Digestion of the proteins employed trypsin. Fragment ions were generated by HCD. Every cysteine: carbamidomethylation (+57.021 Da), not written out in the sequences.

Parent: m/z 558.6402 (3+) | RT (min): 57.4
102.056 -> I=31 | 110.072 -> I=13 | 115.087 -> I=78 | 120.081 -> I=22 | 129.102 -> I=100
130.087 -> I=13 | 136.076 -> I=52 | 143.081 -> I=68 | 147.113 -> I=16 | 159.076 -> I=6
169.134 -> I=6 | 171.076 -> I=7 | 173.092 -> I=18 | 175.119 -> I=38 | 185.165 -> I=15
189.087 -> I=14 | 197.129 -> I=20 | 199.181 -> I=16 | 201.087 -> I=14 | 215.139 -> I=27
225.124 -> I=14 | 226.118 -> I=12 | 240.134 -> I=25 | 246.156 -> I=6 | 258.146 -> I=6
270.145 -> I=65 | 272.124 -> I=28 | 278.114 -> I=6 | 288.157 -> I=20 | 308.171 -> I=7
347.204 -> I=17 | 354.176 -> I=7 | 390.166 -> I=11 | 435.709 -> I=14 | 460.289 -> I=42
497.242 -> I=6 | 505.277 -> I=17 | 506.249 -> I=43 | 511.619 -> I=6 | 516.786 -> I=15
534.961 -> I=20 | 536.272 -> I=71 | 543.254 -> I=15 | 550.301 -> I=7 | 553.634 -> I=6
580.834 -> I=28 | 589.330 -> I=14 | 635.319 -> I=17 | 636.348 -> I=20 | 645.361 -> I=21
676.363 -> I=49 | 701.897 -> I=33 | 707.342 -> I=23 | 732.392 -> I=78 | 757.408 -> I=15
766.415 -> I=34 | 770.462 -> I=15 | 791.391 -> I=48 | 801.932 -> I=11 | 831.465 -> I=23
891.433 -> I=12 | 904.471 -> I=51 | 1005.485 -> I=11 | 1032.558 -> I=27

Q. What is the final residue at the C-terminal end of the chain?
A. R (arginine).

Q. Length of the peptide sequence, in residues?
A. The peptide is 15 residues long.

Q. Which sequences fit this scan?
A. AAELEKKLDSELTAR, probability 0.99

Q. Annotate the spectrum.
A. 175.119 = y1, 246.156 = y2, 347.204 = y3, 460.289 = y4, 589.330 = y5, 676.363 = y6, 791.391 = y7, 904.471 = y8, 1032.558 = y9, 516.786 = y9(2+), 580.834 = y10(2+), 645.361 = y11(2+), 701.897 = y12(2+), 766.415 = y13(2+), 801.932 = y14(2+), 534.961 = y14(3+), 143.081 = b2, 272.124 = b3, 636.348 = y11-H2O(2+), 757.408 = y13-H2O(2+), 115.087 = a2, 173.092 = internal TA, 197.129 = internal LT-H2O, 201.087 = internal AE, 215.139 = internal LT, 240.134 = internal EK-H2O, 258.146 = internal EK, 102.056 = imm. E